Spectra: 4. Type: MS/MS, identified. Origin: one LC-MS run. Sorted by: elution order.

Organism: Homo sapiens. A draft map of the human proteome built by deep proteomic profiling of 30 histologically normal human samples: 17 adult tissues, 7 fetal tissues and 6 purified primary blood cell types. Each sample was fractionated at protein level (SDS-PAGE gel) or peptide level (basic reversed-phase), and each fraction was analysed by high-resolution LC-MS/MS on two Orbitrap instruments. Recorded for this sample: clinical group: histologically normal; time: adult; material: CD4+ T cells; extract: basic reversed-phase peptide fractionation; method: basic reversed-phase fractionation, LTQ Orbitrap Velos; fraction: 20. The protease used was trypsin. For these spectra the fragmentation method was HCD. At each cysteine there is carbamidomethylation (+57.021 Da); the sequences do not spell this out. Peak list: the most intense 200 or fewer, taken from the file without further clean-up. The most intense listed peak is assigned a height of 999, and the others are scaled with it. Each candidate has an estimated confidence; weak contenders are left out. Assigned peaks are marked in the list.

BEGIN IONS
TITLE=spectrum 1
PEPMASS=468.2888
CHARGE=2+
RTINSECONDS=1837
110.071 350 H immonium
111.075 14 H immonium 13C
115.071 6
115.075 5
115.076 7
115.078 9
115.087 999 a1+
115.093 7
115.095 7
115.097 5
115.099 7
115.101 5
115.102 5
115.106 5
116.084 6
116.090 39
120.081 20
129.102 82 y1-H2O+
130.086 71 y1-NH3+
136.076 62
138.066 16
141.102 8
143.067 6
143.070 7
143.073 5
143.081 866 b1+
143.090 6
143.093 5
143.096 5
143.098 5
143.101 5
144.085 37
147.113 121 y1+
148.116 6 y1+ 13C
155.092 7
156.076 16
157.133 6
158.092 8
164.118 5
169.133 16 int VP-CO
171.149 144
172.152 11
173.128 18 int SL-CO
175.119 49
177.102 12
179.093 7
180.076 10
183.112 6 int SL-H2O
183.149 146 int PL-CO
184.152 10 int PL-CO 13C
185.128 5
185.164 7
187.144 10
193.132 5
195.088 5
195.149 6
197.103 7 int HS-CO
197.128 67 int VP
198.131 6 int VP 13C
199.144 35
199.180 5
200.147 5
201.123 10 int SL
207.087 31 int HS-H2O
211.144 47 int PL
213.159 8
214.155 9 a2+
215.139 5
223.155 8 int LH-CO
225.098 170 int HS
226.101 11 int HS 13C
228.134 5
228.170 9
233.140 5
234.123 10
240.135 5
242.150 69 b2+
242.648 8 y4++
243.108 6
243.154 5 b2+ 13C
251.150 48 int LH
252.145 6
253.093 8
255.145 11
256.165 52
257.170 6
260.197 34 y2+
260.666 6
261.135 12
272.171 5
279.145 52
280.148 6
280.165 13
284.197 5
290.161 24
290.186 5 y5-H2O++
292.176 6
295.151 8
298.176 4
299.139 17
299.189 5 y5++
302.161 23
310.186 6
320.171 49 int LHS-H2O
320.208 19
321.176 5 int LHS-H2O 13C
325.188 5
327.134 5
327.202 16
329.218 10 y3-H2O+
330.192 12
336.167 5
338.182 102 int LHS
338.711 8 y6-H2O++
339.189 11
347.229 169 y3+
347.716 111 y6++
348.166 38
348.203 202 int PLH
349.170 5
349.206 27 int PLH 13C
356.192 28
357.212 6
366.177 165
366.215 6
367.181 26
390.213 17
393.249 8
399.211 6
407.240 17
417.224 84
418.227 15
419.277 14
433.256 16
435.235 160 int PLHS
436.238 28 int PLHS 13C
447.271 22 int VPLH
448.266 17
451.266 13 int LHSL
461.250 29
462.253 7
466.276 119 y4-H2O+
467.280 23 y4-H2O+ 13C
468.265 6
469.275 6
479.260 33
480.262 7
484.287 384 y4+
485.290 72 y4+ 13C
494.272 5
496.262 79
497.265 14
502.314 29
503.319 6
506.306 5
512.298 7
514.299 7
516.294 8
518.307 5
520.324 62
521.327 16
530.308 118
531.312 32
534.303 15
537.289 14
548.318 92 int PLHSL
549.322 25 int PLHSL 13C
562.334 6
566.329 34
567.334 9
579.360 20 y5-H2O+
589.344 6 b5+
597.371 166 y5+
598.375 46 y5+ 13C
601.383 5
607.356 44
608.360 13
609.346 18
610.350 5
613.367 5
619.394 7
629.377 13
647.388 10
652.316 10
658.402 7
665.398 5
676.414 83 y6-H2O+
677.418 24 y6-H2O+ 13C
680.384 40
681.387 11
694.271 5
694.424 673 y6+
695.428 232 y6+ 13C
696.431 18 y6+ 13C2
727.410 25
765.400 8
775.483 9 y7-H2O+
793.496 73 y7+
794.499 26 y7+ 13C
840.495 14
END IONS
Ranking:
1. [+43.0058]-VVPLHSLK (0.99)
Observed mass: 934.563 Da

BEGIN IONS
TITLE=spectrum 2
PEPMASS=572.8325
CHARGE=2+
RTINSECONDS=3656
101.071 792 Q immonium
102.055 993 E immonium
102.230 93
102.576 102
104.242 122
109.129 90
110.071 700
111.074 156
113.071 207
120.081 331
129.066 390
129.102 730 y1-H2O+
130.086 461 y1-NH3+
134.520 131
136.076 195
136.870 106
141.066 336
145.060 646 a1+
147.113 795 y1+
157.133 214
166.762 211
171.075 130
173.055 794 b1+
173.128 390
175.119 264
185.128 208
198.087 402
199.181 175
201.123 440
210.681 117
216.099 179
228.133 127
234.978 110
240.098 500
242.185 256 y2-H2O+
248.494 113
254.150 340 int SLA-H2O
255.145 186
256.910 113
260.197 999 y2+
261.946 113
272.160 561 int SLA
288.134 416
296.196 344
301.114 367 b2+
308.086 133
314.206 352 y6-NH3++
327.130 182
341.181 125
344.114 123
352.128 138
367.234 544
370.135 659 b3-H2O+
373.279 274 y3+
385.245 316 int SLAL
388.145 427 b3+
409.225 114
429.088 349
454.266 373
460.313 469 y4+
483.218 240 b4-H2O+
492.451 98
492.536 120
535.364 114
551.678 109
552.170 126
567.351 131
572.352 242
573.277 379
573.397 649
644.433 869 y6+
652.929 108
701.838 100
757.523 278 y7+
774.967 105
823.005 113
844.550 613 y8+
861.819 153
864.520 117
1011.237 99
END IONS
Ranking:
1. [+43.0058]-EQSLALSILK (0.99)
Observed mass: 1143.650 Da

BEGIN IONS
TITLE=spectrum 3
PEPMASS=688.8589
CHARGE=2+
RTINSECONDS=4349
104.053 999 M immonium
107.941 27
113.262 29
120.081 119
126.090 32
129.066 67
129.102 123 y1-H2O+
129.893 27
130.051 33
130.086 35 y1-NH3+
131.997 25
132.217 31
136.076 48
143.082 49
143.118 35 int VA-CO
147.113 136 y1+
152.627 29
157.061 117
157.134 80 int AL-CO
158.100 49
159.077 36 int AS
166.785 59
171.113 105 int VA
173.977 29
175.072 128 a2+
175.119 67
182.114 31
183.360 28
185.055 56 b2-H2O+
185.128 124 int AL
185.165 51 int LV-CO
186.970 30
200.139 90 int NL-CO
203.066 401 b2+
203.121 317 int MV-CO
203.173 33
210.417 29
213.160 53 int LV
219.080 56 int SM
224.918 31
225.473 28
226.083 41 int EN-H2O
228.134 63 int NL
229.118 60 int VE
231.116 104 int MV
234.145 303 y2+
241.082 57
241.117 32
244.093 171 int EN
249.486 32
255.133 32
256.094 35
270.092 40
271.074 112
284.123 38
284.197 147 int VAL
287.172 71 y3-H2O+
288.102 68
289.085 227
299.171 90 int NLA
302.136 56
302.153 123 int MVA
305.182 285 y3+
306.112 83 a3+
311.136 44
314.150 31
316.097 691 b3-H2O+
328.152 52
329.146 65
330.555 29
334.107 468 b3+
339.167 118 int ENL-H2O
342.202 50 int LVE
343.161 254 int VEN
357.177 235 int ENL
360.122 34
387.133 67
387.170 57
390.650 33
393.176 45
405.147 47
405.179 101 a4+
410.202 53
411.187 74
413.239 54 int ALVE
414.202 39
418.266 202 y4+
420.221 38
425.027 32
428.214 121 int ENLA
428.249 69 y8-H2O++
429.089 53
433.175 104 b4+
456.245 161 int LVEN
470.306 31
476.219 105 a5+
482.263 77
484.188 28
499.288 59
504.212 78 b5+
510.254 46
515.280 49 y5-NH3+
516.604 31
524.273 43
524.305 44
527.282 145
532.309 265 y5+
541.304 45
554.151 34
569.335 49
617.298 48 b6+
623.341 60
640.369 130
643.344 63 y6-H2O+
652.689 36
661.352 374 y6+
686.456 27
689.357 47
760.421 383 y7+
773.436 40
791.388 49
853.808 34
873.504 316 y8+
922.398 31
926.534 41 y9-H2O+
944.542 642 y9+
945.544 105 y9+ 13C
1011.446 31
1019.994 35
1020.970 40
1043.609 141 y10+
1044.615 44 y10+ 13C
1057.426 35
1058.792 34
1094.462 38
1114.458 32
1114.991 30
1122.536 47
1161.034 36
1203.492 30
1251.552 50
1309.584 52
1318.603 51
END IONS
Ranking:
1. N[+0.9840]SMVALVENLASK (0.99)
Observed mass: 1375.703 Da

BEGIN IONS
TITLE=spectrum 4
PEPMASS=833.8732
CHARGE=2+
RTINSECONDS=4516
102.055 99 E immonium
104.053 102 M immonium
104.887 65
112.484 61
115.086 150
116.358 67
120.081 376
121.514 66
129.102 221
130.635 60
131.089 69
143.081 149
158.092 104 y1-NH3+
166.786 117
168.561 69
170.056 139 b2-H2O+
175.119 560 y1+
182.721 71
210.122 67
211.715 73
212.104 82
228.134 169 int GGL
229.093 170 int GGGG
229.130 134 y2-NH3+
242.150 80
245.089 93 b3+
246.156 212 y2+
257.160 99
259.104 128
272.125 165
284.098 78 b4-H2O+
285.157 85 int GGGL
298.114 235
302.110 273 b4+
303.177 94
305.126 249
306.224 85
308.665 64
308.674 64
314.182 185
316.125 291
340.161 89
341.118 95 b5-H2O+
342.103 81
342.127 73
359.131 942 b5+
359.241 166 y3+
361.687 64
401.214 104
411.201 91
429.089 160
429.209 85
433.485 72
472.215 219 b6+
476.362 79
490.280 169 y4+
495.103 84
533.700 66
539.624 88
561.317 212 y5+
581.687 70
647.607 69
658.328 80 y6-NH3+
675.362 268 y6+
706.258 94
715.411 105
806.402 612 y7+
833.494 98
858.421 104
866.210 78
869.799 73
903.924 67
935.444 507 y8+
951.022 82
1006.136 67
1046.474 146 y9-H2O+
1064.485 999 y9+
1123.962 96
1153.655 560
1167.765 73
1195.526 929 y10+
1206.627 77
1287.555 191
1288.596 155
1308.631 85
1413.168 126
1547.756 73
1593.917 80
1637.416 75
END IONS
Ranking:
1. [+43.0058]-SGGGGLMEEMNAMLAR (0.99)
Observed mass: 1665.732 Da